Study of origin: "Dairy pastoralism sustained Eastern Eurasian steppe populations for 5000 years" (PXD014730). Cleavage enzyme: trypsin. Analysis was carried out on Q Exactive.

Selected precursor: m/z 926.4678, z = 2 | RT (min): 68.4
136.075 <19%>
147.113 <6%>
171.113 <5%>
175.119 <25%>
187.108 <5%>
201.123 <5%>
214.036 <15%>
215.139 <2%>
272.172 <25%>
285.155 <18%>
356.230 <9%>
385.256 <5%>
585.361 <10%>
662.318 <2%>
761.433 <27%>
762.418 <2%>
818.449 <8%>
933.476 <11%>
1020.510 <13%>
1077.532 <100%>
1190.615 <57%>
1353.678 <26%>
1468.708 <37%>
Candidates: {"IGNVN(+0.98)YLGSGDYVNIPR": "almost certain"}
Mods: deamidation on N5; Calculated monoisotopic mass: 1850.9163 Da; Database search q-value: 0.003; Order not shown by the fragments: I1-G2, N5-Y6, G10-D11, Y12-N14
Annotated peaks: 136.075 [imm(Y)], 171.113 [b2+], 175.119 [y1+], 272.172 [y2+], 285.155 [b3+], 385.256 [y3+], 662.318 [b6+], 761.433 [y6+], 933.476 [y8+], 1020.510 [y9+], 1077.532 [y10+], 1190.615 [y11+], 1468.708 [y13+]